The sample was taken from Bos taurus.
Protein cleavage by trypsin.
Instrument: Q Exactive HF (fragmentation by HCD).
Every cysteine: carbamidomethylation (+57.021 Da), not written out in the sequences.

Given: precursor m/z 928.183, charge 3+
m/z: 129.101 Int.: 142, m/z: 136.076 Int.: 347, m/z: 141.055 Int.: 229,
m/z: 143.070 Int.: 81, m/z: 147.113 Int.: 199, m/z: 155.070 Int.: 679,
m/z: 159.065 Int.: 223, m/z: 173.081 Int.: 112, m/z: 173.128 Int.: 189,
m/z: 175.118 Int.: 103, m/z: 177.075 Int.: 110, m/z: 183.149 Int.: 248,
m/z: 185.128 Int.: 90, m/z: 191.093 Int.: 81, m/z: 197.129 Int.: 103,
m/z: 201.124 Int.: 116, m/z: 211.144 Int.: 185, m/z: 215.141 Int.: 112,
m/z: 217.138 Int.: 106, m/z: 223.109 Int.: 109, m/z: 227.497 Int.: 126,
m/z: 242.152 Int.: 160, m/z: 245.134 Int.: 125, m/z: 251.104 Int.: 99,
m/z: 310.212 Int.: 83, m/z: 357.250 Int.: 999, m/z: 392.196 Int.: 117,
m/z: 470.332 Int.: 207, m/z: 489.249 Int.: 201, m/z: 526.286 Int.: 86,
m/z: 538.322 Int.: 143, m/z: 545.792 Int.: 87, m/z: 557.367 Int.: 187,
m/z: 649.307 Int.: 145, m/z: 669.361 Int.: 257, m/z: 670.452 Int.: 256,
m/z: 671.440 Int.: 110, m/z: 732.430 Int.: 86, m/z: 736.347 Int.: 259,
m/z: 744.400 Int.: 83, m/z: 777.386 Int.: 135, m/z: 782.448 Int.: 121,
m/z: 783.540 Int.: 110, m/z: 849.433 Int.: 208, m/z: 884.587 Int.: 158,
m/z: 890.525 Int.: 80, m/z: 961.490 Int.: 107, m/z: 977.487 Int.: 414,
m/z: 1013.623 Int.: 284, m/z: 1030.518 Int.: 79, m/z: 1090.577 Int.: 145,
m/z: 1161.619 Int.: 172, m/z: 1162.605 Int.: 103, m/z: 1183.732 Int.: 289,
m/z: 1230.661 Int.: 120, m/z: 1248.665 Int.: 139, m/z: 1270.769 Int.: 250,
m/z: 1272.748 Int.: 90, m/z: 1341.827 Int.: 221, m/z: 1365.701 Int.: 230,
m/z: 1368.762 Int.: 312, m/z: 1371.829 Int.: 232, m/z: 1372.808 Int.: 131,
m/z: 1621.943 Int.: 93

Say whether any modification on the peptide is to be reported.
No modifications to list.

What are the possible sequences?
{"SIKDYELQLASYTSGLETLLSIPIK": "fairly high, 90%"}

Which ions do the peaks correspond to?
y(1)+ 147.113, y(3)+ 357.250, y(4)+ 470.332, y(5)+ 557.367, y(6)+ 670.452, y(7)+ 783.540, y(8)+ 884.587, y(9)+ 1013.623, y(11)+ 1183.732, y(12)+ 1270.769, y(13)+ 1371.829, b(2)+ 201.124, b(6)+ 736.347, b(7)+ 849.433, b(8)+ 977.487, b(8)++ 489.249, b(9)+ 1090.577, b(9)++ 545.792, b(10)+ 1161.619, b(11)+ 1248.665, y(1)-H2O+ 129.101, a(2)+ 173.128, int(IP-CO) 183.149, int(LA) 185.128, int(TL-H2O) 197.129, int(IP) 211.144, int(TL) 215.141, int(SY-CO) 223.109, int(LQ) 242.152, int(SY) 251.104, immonium Y 136.076

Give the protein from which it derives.
Desmoplakin (DSP, E1BKT9), residues 967 to 991.

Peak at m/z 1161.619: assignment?
m/z 1161.619 is b(10)+: the first 10 residues (SIKDYELQLA), charge 1+.

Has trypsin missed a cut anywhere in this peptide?
The number of missed sites is 1: after K3.

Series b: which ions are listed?
b2, b6, b7, b8, b9, b10 and b11.